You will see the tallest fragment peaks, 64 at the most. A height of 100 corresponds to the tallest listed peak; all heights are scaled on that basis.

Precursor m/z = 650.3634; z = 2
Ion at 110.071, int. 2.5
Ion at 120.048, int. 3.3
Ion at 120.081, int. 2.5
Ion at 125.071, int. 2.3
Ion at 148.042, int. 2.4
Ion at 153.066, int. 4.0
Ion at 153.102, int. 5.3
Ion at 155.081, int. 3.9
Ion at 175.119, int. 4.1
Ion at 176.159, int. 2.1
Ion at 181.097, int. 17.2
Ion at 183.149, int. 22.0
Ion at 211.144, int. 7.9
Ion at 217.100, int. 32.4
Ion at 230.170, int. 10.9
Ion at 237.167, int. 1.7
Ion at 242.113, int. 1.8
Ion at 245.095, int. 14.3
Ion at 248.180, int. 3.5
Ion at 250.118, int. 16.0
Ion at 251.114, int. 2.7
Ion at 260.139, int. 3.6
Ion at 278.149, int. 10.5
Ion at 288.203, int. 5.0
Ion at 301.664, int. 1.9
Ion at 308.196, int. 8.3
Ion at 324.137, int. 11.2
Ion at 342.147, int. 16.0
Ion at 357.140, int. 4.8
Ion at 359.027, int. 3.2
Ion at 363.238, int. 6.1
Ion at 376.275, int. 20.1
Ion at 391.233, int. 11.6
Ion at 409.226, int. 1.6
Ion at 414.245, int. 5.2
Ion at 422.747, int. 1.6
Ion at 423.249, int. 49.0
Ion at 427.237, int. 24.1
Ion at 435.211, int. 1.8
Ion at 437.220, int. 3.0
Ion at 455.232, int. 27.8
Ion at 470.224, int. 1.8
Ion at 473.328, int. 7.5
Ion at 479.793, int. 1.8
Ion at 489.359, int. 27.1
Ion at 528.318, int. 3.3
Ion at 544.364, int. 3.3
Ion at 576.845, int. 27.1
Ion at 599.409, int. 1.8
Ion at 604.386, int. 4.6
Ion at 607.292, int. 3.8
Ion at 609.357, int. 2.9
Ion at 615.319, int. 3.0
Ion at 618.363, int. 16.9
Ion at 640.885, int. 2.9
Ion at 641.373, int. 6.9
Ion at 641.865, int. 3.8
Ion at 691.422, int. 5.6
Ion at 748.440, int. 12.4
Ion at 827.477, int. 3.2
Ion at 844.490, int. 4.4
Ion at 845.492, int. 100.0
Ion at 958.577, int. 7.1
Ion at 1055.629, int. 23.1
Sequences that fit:
#1 M[+15.9949]PPLPGSDLK[+229.1629], confident
PTMs: oxidation on M1 and a TMT 6/10/11-plex tag on K10
Formula: C55[13C]4H99N12[15N]O17S
Monoisotopic mass: 1298.7107 Da
Precursor mass error: +1.2 ppm
Precursor neutral mass: 1298.712 Da
Peak identities: 376.275: y1, 489.359: y2, 604.386: y3, 691.422: y4, 748.440: y5, 845.492: y6, 423.249: y6^2, 958.577: y7, 479.793: y7^2, 1055.629: y8, 528.318: y8^2, 576.845: y9^2, 245.095: b2, 342.147: b3, 455.232: b4, 827.477: y6-H2O, 414.245: y6-H2O^2, 181.097: b2-CH4SO, 278.149: b3-CH4SO, 324.137: b3-H2O, 391.233: b4-CH4SO, 437.220: b4-H2O, 120.048: a1, 217.100: a2, 427.237: a4, 618.363: p-CH4SO^2, 155.081: int(PG), 183.149: int(PL-CO), 211.144: int(PL), 242.113: int(PGS), 308.196: int(PPL), 357.140: int(PGSD), 470.224: int(PGSDL), 230.170: whole tag

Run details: In terms of species, the sample is from Oceanidesulfovibrio marinus. Conditions of this sample: run type: fraction series; strain: CS1; material: cells. The peptides come from proteins digested with trypsin. How were the spectra acquired? On Q Exactive Plus, using HCD.